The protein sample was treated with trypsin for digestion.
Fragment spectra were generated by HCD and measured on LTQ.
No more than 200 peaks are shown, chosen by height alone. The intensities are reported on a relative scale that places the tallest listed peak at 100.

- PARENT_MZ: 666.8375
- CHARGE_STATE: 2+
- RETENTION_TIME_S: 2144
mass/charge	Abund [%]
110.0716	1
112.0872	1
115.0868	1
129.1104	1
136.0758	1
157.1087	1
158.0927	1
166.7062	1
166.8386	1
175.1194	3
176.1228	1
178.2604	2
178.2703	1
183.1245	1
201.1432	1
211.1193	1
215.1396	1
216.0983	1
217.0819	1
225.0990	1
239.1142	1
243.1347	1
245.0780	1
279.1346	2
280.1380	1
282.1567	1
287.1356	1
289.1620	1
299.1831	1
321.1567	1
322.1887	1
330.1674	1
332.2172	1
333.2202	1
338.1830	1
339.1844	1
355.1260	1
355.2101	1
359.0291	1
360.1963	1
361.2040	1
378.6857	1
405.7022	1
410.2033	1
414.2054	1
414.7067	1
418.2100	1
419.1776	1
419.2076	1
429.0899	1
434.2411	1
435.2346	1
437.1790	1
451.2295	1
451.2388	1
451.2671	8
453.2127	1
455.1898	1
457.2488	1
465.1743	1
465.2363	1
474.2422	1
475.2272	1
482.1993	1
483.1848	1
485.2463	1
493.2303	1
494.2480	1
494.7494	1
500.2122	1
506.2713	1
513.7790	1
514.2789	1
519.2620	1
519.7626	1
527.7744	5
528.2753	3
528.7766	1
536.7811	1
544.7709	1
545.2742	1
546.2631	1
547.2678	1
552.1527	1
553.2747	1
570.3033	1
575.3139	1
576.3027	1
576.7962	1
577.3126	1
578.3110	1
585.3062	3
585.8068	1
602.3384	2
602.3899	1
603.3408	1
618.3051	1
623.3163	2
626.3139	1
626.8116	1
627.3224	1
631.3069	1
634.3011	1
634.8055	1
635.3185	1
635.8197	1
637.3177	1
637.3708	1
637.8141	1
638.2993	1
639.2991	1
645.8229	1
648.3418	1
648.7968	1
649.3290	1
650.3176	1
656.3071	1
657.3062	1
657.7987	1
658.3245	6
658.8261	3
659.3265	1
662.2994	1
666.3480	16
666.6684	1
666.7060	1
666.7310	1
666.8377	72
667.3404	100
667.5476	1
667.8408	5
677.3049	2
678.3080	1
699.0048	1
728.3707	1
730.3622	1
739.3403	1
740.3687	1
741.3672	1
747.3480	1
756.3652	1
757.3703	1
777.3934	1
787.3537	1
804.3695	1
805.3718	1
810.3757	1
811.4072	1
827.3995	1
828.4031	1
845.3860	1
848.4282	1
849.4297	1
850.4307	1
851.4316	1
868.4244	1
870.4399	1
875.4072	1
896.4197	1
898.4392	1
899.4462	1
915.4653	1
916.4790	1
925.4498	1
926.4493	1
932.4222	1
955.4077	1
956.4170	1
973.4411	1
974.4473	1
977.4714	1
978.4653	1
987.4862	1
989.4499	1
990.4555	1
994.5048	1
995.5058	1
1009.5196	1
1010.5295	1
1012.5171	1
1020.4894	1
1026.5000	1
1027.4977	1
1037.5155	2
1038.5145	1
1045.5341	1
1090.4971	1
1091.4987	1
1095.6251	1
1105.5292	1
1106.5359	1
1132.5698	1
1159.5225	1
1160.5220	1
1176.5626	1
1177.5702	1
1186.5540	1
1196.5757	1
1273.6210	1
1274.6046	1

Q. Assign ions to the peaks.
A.
- 112.0872: immonium R-NH3
- 136.0758: immonium Y
- 211.1193: b2-NH3+
- 279.1346: y2+
- 280.1380: y2+ isotope
- 299.1831: internal-AAR
- 378.6857: b7++
- 414.2054: b8++
- 414.7067: b8++ isotope
- 418.2100: y3-NH3+
- 435.2346: y3+
- 485.2463: b4+
- 506.2713: y4+
- 519.2620: b10-NH3++
- 519.7626: b10-NH3++ isotope
- 527.7744: b10++
- 528.2753: b10++ isotope
- 528.7766: b10++ 2nd isotope
- 576.3027: b11++
- 577.3126: y5+
- 578.3110: y5+ isotope
- 658.3245: precursor-NH3++
- 658.8261: precursor-NH3++ isotope
- 659.3265: precursor-NH3++ 2nd isotope
- 666.8377: precursor++
- 667.3404: precursor++ isotope
- 667.8408: precursor++ 2nd isotope
- 728.3707: a7+
- 739.3403: b7-NH3+
- 756.3652: b7+
- 757.3703: b7+ isotope
- 777.3934: y7+
- 810.3757: b8-NH3+
- 827.3995: b8+
- 828.4031: b8+ isotope
- 848.4282: y8+
- 849.4297: y8+ isotope
- 870.4399: a9+
- 898.4392: b9+
- 899.4462: b9+ isotope
- 977.4714: y9+
- 1037.5155: b10-NH3+
- 1038.5145: b10-NH3+ isotope
- 1105.5292: y10+
- 1106.5359: y10+ isotope
- 1176.5626: y11+
- 1177.5702: y11+ isotope

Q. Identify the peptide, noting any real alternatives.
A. RAQEAAEAARPY (almost certain)

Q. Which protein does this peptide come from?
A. ATP synthase gamma chain (atpG, B3PQ69), residues 34 to 45.

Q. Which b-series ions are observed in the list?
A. b4, b7, b8, b9, b10 and b11.